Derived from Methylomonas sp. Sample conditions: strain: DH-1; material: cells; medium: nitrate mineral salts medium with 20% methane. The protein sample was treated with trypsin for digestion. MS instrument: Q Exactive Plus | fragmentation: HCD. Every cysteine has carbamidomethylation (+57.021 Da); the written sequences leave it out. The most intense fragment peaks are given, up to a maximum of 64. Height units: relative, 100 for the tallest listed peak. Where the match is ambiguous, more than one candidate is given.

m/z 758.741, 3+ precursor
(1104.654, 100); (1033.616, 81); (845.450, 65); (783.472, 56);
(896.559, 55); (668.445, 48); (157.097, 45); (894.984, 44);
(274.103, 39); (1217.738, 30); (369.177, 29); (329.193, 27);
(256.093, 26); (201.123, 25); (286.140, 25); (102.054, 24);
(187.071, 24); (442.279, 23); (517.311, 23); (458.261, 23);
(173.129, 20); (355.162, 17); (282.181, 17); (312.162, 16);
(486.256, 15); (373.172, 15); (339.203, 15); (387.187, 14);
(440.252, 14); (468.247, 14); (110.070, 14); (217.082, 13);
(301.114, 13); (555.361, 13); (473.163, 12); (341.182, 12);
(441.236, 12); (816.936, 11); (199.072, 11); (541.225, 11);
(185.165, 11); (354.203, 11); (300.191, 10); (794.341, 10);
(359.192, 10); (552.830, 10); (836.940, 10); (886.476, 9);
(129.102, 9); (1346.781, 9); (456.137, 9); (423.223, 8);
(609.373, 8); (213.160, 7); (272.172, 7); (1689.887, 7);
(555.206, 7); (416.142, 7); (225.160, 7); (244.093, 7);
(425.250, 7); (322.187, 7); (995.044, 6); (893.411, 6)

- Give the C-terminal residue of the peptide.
  Arginine (R).

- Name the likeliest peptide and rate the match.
  VGESLVGDGNEIAHIDLILGPR
Confidence: 0.99

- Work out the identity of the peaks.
  - y2, 272.172
- y3, 329.193
- y4, 442.279
- y5, 555.361
- y6, 668.445
- y7, 783.472
- y8, 896.559
- y9, 1033.616
- y9²⁺, 517.311
- y10, 1104.654
- y10²⁺, 552.830
- y11, 1217.738
- y11²⁺, 609.373
- y12, 1346.781
- y15²⁺, 816.936
- y16, 1689.887
- y16²⁺, 845.450
- y17²⁺, 894.984
- y19²⁺, 995.044
- b2, 157.097
- b3, 286.140
- b4, 373.172
- b5, 486.256
- y4-NH3, 425.250
- y16-NH3²⁺, 836.940
- y17-NH3²⁺, 886.476
- b4-H2O, 355.162
- b5-H2O, 468.247
- a2, 129.102
- a5, 458.261
- int SL-CO, 173.129
- int LV-CO, 185.165
- int GE, 187.071
- int ES-H2O, 199.072
- int SL, 201.123
- int LV, 213.160
- int ES, 217.082
- int NE, 244.093
- int GES-H2O, 256.093
- int GES, 274.103
- int SLV-H2O, 282.181
- int SLV, 300.191
- int GNE, 301.114
- int IAH, 322.187
- int GESL, 387.187
- int DGNE, 416.142
- imm E, 102.054
- imm H, 110.070

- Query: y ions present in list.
  y2, y3, y4, y5, y6, y7, y8, y9, y10, y11, y12, y15, y16, y17 and y19.

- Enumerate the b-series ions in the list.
  b2, b3, b4 and b5.

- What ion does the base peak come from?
  Ion: y10. m/z: 1104.654. Corresponds to the last 10 residues (AHIDLILGPR), charge 1+.